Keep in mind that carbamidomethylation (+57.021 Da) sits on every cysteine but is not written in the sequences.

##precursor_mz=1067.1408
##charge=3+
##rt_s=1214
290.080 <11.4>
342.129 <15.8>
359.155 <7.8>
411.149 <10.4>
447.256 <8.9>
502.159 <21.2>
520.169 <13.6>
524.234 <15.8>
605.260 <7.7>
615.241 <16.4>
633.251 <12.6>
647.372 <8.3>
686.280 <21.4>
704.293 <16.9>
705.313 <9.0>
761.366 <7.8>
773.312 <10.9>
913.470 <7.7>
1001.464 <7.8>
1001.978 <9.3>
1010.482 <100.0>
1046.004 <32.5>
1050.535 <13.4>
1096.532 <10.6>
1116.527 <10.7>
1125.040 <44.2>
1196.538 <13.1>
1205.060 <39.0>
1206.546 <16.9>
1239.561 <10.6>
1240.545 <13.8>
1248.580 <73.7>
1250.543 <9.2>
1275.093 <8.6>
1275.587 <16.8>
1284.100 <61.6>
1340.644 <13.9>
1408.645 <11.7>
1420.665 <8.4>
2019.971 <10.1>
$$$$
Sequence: ETECLASCGTAPCLQINEDHHESLTQAK (99%)
PTMs: only the fixed ones; Formula: C129H207N39O50S3; Theoretical neutral mass: 3198.4016 Da; Error: -0.3 ppm; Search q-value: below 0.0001; Protein: NADH dehydrogenase I, E subunit (MXAN_1086, Q1DDC7); Protein's organism: Myxococcus xanthus; Neutral mass: 3198.401 Da
Fragment assignments: 290.080 -> internal EC, 342.129 -> b3-18, 447.256 -> y4, 502.159 -> b4-18, 520.169 -> b4, 605.260 -> a5, 615.241 -> b5-18, 633.251 -> b5, 647.372 -> y6, 686.280 -> b6-18, 704.293 -> b6, 761.366 -> y13^2, 773.312 -> b7-18, 913.470 -> y8, 1001.464 -> y17-18^2, 1001.978 -> y17-17^2, 1010.482 -> y17^2, 1046.004 -> y18^2, 1050.535 -> y9, 1096.532 -> y19^2, 1116.527 -> y20-17^2, 1125.040 -> y20^2, 1196.538 -> y21-17^2, 1205.060 -> y21^2, 1239.561 -> y22-18^2, 1248.580 -> y22^2, 1275.093 -> y23-18^2, 1275.587 -> y23-17^2, 1284.100 -> y23^2, 1340.644 -> y24^2, 1408.645 -> y12, 1420.665 -> y25^2, 2019.971 -> y17

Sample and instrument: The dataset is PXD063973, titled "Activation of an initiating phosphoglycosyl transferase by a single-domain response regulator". Source species: Myxococcus xanthus DK 1622. Sample details: strain: DK1622 background; material: cells. The digest was prepared with trypsin. The fragmentation method was HCD, and the measurements were made on Orbitrap Exploris 480.